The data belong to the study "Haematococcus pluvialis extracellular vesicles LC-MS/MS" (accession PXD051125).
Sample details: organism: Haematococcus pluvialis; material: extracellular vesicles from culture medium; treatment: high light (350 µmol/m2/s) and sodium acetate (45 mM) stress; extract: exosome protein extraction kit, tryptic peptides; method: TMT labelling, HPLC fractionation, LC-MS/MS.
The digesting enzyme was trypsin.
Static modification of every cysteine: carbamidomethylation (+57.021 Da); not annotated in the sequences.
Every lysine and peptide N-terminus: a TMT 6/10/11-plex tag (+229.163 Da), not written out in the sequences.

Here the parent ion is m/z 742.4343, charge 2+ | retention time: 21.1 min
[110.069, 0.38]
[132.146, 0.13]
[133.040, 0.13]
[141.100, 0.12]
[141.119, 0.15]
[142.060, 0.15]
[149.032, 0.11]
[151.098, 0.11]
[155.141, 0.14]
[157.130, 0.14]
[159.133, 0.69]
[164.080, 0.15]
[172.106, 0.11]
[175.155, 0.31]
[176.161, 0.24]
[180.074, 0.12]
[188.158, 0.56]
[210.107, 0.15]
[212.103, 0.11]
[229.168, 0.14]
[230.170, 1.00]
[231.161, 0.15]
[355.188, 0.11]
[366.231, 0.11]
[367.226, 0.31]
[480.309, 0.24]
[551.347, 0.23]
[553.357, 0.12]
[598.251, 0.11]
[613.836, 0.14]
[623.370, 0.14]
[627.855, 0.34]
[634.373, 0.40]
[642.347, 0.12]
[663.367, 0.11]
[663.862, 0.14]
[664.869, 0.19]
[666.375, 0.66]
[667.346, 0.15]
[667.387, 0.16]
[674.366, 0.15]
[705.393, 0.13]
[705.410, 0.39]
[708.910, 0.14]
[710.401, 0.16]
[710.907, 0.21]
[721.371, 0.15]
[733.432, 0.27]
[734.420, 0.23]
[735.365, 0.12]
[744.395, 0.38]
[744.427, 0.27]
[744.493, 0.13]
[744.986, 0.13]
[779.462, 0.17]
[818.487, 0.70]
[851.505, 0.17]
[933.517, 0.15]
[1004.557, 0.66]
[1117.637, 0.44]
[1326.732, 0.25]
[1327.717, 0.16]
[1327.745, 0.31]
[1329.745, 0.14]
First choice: HIADLAGNSK
Reliability: confident, 99%
Monoisotopic mass: 1482.8560 Da
Bond coverage: 6 of 9
Protein match: phosphopyruvate hydratase (HaLaN_24834, A0A699ZXB8)
Residues: 176-185
Stretches of unproven order: G7-K10
Fragment matches: 634.373 y4; 705.410 y5; 818.487 y6; 933.517 y7; 1004.557 y8; 1117.637 y9; 367.226 b1; 480.309 b2; 551.347 b3; 666.375 b4; 779.462 b5; 733.432 p-H2O(2+); 110.069 Imm-H; 230.170 tag ion